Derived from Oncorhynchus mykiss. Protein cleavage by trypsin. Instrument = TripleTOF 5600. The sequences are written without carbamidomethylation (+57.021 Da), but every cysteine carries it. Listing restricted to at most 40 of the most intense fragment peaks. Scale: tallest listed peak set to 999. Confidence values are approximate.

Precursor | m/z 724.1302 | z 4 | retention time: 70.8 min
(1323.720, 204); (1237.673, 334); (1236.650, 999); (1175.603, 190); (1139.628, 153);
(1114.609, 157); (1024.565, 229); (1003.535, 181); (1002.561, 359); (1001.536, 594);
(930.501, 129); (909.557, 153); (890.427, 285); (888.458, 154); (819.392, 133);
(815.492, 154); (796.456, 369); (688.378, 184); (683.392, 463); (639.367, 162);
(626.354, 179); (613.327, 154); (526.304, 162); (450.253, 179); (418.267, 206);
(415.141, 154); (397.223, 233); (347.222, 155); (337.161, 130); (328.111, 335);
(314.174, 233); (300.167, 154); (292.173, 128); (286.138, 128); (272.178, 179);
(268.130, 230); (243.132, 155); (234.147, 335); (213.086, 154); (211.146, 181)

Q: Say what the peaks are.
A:
| m/z | ion |
|---|---|
| 1236.65 | y12 |
| 1001.54 | b8 |
| 683.39 | y7 |
| 796.46 | y8 |
| 234.15 | y2 |
| 328.11 | internal-PDD |
| 890.43 | y17++ |
| 397.22 | internal-PLW |
| 314.17 | b3 |
| 1024.57 | y10 |
| 418.27 | y4 |
| 626.35 | y6 |
| 1114.61 | b9 |
| 243.13 | internal-IE |
| 347.22 | y3 |
| 213.09 | internal-PD |
| 300.17 | internal-LW |
| 415.14 | internal-SPDD |
| 613.33 | b10-H2O++ |
| 909.56 | y9 |
| 1139.63 | y11 |
| 337.16 | internal-GHAA |
| 286.14 | internal-PTS |

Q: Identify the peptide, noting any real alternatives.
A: LAEYKPLWIEEPTSPDDILGHAAISK (confidence 0.98)

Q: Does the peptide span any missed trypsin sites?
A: Missed sites: 0.